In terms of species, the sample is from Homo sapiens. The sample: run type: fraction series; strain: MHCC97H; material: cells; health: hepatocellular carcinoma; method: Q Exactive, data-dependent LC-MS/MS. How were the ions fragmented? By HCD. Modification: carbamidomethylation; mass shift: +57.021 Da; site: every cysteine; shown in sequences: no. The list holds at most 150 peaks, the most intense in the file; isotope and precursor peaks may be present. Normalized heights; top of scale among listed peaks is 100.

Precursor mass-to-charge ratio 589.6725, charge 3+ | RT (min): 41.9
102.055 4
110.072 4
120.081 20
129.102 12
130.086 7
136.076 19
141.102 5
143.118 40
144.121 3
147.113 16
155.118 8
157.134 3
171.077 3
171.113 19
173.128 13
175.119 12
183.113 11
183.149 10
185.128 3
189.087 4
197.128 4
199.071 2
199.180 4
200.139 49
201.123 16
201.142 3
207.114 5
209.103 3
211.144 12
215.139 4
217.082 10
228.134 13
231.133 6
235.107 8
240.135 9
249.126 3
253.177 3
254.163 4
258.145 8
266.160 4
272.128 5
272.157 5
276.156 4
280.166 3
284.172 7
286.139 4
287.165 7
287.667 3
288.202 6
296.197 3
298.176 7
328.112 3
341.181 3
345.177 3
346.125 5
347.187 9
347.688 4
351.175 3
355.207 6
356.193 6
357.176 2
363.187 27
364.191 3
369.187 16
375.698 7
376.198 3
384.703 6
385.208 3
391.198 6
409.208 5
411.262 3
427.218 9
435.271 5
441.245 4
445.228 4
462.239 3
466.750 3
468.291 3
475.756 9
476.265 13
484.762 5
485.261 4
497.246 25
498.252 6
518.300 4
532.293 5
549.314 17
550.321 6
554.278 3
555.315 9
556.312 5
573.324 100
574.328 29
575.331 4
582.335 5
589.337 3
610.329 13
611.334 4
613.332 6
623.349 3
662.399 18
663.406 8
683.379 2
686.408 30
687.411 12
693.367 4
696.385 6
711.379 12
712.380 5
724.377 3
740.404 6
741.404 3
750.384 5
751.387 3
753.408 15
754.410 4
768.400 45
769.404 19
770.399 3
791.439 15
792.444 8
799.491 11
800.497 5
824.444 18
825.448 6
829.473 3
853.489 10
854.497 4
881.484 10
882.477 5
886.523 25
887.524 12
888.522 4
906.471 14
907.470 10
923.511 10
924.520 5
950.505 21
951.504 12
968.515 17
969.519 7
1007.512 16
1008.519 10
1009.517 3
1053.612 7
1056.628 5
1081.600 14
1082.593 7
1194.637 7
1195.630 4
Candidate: RPDQLTGLSLLPLSEK (confidence 99%)
Protein match: Plectin (PLEC, Q15149)
Species: Homo sapiens
Neutral mass: 1765.996 Da
Matched peaks:
102.055  E immonium
129.102  y1-H2O
130.086  y1-NH3
143.118  int(GL-CO)
144.121  int(GL-CO)+i
147.113  y1
171.113  int(GL)
173.128  int(LS-CO)
183.113  int(LS-H2O)
183.149  int(LP-CO)
189.087  int(SE-CO)
197.128  int(LT-H2O)
199.071  int(SE-H2O)
201.123  int(LS)
211.144  int(LP)
215.139  int(LT)
217.082  int(SE)
249.126  b4(2+)
254.163  b2
258.145  y2-H2O
276.156  y2
280.166  int(PLS-H2O)
287.165  y5(2+)
287.667  y5(2+)+i
298.176  int(PLS)
345.177  y3-H2O
347.187  b6-H2O(2+)
347.688  b6-H2O(2+)+i
351.175  b3-H2O
356.193  b6(2+)
357.176  int(DQL)
363.187  y3
364.191  y3+i
369.187  b3
375.698  b7-H2O(2+)
376.198  b7-H2O(2+)+i
384.703  b7(2+)
385.208  b7(2+)+i
411.262  int(SLLP)
427.218  int(PLSE)
441.245  b8(2+)
475.756  b9-H2O(2+)
484.762  b9(2+)
485.261  b9(2+)+i
497.246  b4
498.252  b4+i
532.293  b10-H2O(2+)
555.315  y5-H2O
573.324  y5
574.328  y5+i
575.331  y5+2i
582.335  a5
610.329  b5
611.334  b5+i
683.379  a6
686.408  y6
687.411  y6+i
693.367  b6-H2O
711.379  b6
712.380  b6+i
740.404  a7
741.404  a7+i
750.384  b7-H2O
751.387  b7-H2O+i
768.400  b7
769.404  b7+i
799.491  y7
800.497  y7+i
853.489  a8
854.497  a8+i
881.484  b8
886.523  y8
887.524  y8+i
888.522  y8+2i
950.505  b9-H2O
951.504  b9-H2O+i
968.515  b9
969.519  b9+i
1053.612  a10
1056.628  y10
1081.600  b10
Likely co-fragmented peptide: NIYAIGDVVAGPMLAHK [z=3] - b2 228.134, y2 284.172, y3 355.207, b3 391.198, y4 468.291, y6 696.385, y7 753.408, y8 824.444, y9 923.511, y12 1194.637